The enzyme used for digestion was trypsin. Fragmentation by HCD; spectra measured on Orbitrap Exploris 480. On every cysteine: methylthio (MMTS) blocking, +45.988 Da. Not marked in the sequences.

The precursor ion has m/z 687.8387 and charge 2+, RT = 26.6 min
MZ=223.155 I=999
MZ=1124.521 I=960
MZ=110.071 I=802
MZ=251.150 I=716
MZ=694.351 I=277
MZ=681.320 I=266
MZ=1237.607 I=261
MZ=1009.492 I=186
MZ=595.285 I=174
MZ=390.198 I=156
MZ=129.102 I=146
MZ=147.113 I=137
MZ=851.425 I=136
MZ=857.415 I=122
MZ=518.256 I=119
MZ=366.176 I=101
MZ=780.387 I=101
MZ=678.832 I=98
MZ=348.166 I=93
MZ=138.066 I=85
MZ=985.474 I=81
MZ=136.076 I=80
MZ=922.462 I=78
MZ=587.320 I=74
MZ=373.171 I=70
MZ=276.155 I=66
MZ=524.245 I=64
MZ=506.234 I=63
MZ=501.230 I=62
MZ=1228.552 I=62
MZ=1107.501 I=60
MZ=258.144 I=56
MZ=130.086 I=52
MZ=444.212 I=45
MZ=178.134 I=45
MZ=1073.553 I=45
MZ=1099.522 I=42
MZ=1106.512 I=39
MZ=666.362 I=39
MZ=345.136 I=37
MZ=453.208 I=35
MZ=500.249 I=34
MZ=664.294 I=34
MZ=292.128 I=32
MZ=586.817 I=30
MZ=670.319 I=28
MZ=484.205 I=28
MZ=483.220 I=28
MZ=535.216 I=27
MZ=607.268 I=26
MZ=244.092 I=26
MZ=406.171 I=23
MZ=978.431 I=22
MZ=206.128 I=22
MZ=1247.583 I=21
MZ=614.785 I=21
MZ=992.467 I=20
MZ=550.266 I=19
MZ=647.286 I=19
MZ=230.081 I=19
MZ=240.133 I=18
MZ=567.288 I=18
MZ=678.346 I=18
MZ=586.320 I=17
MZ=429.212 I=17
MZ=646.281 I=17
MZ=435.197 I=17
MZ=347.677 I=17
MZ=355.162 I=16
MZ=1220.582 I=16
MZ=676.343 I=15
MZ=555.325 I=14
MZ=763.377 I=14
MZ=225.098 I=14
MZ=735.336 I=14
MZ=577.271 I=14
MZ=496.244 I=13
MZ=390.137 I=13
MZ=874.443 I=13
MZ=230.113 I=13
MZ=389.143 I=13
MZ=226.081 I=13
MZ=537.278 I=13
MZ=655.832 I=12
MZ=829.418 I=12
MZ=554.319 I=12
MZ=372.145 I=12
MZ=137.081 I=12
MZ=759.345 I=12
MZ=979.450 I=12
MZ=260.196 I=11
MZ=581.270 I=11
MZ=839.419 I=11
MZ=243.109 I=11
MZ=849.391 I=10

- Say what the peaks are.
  [(110.07, "imm(H)"), (129.10, "y1-H2O"), (130.09, "y1-NH3"), (136.08, "imm(Y)"), (137.08, "imm(Y) M+1"), (147.11, "y1"), (223.16, "a2"), (226.08, "int. NE-H2O"), (230.11, "int. SAA"), (243.11, "int. QN"), (244.09, "int. NE"), (251.15, "b2"), (258.14, "y2-H2O"), (276.16, "y2"), (292.13, "int. YQ"), (347.68, "b7^2"), (348.17, "b3-H2O"), (366.18, "b3"), (373.17, "y3-NH3"), (390.20, "y3"), (406.17, "int. YQN"), (429.21, "b8^2"), (435.20, "b4-H2O"), (453.21, "b4"), (496.24, "y9-H2O^2"), (500.25, "y4-H2O"), (501.23, "y4-NH3"), (506.23, "b5-H2O"), (518.26, "y4"), (524.25, "b5"), (535.22, "int. YQNE"), (550.27, "b10^2"), (567.29, "a6"), (577.27, "b6-H2O"), (595.29, "b6"), (614.79, "b11^2"), (664.29, "y5-NH3"), (676.34, "b7-H2O"), (678.83, "prec-H2O^2"), (681.32, "y5"), (694.35, "b7"), (780.39, "y6"), (829.42, "a8"), (851.43, "y7"), (857.42, "b8"), (922.46, "y8"), (985.47, "b9"), (992.47, "y9-NH3"), (1009.49, "y9"), (1099.52, "b10"), (1106.51, "y10-H2O"), (1107.50, "y10-NH3"), (1124.52, "y10"), (1220.58, "y11-NH3"), (1228.55, "b11"), (1237.61, "y11")]

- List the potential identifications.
  HIDSAAVYQNEK (prob. 99%)

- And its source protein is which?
  Aldo-keto reductase family 1, member C1 (Akr1c1, Q3MHS3), residues 48 to 59.

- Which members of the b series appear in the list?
  b2, b3, b4, b5, b6, b7, b8, b9, b10 and b11.